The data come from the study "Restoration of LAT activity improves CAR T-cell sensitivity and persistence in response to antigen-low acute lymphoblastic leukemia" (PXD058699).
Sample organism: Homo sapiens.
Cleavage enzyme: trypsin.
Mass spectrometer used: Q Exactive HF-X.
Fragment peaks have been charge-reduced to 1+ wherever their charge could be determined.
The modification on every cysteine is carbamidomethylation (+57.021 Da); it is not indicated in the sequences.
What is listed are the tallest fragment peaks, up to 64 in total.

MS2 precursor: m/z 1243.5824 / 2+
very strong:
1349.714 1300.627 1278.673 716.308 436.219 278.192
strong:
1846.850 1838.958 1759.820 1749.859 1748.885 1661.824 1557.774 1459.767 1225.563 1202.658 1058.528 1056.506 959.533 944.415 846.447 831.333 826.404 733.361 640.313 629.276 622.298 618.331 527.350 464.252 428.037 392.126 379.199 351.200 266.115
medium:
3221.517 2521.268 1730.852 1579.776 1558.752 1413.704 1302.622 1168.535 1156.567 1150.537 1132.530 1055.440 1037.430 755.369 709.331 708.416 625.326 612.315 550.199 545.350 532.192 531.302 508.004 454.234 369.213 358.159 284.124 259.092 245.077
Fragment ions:
  278.192 y2
  629.276 y5
  716.308 y6
  831.333 y7
  944.415 y8
  1156.567 y10
  1300.627 y12
  1413.704 y13
  1557.774 y15
  1759.820 y17
  1846.850 y18
  1150.537 y22^2
  284.124 b3
  454.234 b5
  640.313 b6
  531.302 y5-H3PO4
  618.331 y6-H3PO4
  733.361 y7-H3PO4
  846.447 y8-H3PO4
  959.533 y9-H3PO4
  1202.658 y12-H3PO4
  1459.767 y15-H3PO4
  1661.824 y17-H3PO4
  1748.885 y18-H3PO4
  266.115 b3-H2O
  379.199 b4-H2O
  436.219 b5-H2O
  622.298 b6-H2O
  709.331 b7-H2O
  1055.440 b11-H2O
  1168.535 b12-H2O
  1225.563 b13-H2O
  612.315 a6
Top hit: EGPLGWSSDGSLGSVLLDSPSS[Phospho]PR[Label:13C(6)]
Conf.: high, 95%
Other candidates: none
Modifications: phosphorylation on S22 and a heavy SILAC label on R24
Chemical formula: C97[13C]6H163N28O41P
Monoisotopic mass: 2485.1469 Da
Cleavages seen: 14 of 23
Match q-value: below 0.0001